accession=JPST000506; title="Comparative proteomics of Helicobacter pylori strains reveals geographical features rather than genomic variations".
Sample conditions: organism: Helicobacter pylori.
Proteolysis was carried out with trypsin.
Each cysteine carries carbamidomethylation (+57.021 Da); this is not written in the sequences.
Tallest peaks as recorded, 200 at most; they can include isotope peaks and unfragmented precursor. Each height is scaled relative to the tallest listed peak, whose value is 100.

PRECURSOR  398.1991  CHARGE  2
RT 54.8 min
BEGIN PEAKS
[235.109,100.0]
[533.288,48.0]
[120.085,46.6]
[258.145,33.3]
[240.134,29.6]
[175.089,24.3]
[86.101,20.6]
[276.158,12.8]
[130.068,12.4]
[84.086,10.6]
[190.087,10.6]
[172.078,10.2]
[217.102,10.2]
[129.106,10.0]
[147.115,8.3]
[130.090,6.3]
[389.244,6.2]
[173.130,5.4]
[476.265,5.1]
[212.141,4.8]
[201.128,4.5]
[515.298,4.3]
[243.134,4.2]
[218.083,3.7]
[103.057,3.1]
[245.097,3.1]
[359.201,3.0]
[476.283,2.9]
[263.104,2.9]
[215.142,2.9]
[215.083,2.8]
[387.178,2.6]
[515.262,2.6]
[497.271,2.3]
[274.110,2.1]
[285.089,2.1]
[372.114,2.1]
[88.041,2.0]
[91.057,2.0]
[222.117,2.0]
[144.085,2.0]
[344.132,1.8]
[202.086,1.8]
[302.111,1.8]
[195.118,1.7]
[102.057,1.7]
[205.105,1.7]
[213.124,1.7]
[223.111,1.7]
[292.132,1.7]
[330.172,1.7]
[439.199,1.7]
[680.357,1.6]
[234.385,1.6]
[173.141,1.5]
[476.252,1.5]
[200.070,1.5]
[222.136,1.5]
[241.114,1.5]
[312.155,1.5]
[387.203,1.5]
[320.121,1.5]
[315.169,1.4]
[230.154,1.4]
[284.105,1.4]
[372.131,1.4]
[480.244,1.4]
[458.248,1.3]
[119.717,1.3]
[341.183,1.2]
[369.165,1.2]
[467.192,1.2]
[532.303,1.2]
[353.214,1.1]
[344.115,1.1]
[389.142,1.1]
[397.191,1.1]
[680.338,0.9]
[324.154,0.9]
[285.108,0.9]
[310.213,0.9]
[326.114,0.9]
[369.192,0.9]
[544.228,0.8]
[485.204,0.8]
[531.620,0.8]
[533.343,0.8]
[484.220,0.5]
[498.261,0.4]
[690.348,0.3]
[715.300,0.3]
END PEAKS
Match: DFGSLEK
Certainty: 99%
Modified residues: none | Chemical formula: C35H54N8O13 | Bond coverage: 6 of 6 | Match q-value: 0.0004 | Protein: Superoxide dismutase [Fe] (sodB, P43312) | Observed mass: 794.384 Da
Annotated peaks:
y1+	147.115
y2+	276.158
y3+	389.244
y4+	476.265
y5+	533.288
y6+	680.357
b2+	263.104
b3+	320.121
y2-H2O+	258.145
b3-H2O+	302.111
b4-H2O+	389.142
a2+	235.109
a3+	292.132
internal LE	243.134